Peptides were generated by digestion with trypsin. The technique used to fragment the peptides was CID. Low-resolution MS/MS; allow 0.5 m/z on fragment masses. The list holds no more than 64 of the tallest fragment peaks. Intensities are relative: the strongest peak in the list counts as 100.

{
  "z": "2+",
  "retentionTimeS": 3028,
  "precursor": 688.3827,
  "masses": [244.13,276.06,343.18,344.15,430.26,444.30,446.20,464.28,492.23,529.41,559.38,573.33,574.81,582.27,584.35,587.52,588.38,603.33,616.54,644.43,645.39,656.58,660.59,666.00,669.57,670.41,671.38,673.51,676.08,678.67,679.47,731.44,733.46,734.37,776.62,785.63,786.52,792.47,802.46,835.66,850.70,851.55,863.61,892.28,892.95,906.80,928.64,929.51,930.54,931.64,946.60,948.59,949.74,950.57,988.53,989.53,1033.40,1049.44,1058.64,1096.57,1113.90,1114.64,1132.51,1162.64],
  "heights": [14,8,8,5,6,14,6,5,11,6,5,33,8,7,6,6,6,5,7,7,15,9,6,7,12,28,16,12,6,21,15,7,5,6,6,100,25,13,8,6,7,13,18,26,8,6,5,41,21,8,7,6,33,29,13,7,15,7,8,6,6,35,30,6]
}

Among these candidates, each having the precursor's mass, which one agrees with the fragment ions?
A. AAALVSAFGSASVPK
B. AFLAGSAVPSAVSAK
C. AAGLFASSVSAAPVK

AAALVSAFGSASVPK, choice A. Matched b and y ion counts: 16 for A, 0 for B and 4 for C.

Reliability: confident, 99%
Peaks accounted for: 244.13 is y2; 343.18 is y3; 430.26 is y4; 584.35 is b7; 588.38 is y6; 645.39 is y7; 731.44 is b8; 792.47 is y8; 863.61 is y9; 928.64 is b11-H2O; 946.60 is b11; 1033.40 is b12; 1049.44 is y11; 1114.64 is b13-H2O; 1132.51 is b13; 1162.64 is y12